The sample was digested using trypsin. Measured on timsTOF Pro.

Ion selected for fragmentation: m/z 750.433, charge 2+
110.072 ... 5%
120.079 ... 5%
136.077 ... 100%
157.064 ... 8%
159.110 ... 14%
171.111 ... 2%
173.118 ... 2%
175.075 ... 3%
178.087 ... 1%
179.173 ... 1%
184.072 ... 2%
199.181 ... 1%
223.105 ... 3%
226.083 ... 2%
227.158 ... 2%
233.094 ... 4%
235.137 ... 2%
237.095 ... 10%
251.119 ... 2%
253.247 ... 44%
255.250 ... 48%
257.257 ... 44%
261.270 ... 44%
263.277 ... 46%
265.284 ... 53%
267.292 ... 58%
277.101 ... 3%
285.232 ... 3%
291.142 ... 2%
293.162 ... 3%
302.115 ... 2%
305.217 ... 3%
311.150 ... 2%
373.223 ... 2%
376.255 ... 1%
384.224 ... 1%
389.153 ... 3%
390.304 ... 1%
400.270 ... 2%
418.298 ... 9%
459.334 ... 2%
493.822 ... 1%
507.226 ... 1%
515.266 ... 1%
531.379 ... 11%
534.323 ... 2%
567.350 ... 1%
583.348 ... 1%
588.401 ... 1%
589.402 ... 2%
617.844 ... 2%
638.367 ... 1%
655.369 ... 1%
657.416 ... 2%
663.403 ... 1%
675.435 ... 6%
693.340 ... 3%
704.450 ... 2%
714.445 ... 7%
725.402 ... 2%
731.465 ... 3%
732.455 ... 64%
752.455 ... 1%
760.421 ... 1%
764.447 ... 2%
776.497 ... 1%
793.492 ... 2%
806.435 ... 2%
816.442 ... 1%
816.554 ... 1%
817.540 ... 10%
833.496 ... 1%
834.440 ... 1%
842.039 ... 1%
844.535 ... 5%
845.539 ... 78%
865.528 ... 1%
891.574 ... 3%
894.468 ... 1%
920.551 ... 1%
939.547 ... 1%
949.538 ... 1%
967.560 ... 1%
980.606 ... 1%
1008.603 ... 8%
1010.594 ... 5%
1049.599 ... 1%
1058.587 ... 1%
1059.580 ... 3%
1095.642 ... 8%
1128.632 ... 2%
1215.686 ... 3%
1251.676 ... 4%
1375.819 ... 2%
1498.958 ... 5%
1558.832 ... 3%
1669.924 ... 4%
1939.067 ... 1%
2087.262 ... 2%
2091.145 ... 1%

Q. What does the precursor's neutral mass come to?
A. Multiplying (m/z − 1.00728) by 2 gives a neutral mass of 1498.851 Da.

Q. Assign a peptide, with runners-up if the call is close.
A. [+304.2071]-ILGSGIYSSSVL
Match confidence: secure

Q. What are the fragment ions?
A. 136.077 -> imm. Y, 845.539 -> b6, 732.455 -> b5, 531.379 -> b2, 817.540 -> a6, 418.298 -> b1, 1095.642 -> b8, 1008.603 -> b7, 714.445 -> b5-H2O, 675.435 -> b4, 1251.676 -> b10-H2O, 980.606 -> a7, 390.304 -> a1, 588.401 -> b3

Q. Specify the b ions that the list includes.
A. b1, b2, b3, b4, b5, b6, b7 and b8.

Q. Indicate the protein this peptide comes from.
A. T-complex protein 1 subunit theta (Cct8, A0A8C2QC84), residues 207 to 218; the same sequence is also encoded elsewhere (other genes: 2).

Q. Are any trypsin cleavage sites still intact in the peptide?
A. It has none.

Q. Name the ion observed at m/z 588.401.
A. The annotation at m/z 588.401 is b3, which stands for the first 3 residues (ILG), charge 1+.